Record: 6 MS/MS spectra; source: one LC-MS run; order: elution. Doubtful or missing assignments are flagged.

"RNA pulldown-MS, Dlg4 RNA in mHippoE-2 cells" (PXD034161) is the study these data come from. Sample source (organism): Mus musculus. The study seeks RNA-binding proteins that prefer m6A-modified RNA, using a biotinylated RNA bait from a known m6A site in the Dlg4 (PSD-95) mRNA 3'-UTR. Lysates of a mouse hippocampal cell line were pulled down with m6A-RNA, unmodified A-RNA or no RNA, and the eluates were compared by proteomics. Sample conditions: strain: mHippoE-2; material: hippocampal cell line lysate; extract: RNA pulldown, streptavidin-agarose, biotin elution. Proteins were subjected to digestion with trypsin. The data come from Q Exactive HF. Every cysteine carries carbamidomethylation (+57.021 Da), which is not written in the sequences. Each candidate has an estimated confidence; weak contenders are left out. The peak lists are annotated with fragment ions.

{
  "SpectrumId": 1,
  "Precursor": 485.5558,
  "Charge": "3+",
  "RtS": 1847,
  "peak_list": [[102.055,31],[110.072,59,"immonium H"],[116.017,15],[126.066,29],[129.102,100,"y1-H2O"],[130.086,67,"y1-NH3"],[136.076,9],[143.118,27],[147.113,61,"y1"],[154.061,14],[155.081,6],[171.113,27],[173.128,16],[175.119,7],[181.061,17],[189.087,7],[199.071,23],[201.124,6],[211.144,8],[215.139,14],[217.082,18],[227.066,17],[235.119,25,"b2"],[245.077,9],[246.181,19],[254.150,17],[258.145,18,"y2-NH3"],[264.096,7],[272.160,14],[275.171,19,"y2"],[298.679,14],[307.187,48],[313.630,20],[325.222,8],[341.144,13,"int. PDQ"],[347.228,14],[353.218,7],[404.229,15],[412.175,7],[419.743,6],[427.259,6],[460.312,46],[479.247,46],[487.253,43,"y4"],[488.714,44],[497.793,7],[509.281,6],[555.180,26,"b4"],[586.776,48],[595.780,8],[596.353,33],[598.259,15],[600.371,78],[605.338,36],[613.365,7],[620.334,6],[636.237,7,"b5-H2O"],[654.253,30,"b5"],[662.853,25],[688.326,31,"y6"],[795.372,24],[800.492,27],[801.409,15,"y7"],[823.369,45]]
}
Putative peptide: HPCCVLSNPDQK
Confidence: confident, 99%
Calculated monoisotopic mass: 1453.6442 Da

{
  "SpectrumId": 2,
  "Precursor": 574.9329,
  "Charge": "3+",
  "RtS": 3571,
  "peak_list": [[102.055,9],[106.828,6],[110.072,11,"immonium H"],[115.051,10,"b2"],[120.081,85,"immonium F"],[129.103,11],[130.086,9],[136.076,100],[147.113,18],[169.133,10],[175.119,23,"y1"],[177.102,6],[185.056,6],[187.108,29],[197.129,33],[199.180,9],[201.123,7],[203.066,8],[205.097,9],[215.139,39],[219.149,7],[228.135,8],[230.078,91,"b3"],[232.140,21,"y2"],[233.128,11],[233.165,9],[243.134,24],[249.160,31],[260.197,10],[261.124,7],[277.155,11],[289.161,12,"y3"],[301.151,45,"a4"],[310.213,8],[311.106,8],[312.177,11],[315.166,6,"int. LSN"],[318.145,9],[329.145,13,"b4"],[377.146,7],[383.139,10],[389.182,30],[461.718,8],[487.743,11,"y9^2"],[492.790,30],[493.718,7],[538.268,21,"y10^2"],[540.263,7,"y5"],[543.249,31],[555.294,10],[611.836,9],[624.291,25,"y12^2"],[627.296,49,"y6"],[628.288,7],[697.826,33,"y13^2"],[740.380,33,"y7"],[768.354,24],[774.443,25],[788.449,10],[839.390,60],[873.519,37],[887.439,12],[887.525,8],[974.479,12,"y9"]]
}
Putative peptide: GGDVFGDTSFLSNHGGR
Confidence: confident, 99%
Calculated monoisotopic mass: 1721.7758 Da | Protein's organism: Mus musculus

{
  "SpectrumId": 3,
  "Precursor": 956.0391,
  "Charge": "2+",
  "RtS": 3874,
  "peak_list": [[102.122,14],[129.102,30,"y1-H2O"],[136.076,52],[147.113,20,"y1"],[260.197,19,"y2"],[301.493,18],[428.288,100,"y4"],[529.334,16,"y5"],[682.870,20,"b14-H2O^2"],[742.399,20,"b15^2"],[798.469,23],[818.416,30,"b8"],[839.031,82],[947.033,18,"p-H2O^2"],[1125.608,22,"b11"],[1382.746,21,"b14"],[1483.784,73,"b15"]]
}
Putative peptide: RSPAAFTSPPIGTVTPALK
Confidence: probable, 90%
Calculated monoisotopic mass: 1910.0625 Da | Protein's organism: Mus musculus

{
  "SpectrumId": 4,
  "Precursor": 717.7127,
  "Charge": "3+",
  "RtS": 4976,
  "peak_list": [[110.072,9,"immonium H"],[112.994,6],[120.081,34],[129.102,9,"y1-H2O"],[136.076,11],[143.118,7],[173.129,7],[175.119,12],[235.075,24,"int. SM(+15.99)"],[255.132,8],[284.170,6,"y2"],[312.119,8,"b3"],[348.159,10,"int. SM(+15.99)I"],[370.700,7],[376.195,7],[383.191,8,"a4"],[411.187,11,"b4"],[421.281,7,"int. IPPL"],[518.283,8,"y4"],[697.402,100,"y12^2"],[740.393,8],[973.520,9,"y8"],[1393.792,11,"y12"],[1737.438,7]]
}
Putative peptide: (-17.03)-QEAVSM(+15.99)IPPLLLNVEPHHK
Confidence: probable, 90%
Calculated monoisotopic mass: 2150.1194 Da | Protein's organism: Mus musculus

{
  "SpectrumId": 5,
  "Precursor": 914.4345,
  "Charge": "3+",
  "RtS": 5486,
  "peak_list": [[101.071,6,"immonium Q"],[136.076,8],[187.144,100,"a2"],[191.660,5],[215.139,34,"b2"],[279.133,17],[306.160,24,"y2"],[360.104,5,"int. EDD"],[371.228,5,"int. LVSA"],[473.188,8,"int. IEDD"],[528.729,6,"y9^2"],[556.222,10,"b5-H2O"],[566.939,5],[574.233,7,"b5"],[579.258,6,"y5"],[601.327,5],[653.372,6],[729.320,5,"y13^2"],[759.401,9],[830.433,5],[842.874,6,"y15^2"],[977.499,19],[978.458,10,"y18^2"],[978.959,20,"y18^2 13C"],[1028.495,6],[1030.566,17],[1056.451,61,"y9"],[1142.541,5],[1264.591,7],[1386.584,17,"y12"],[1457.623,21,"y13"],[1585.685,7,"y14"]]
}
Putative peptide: TIEDDLVSALVQAGCIPENHGTDMR
Confidence: probable, 90%
Calculated monoisotopic mass: 2740.2796 Da | Protein's organism: Mus musculus

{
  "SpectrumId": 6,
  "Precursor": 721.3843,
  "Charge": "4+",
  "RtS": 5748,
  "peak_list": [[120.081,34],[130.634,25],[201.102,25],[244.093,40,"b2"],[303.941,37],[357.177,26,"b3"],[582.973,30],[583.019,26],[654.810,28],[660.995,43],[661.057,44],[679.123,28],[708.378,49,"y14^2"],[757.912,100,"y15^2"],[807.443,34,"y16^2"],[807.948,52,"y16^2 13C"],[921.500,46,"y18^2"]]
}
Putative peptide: DQLSVLDNGVDIVVGTPGRLDDLVSTGK
Confidence: possible, 60%
Other possibilities: another sequence or form - possible, 40%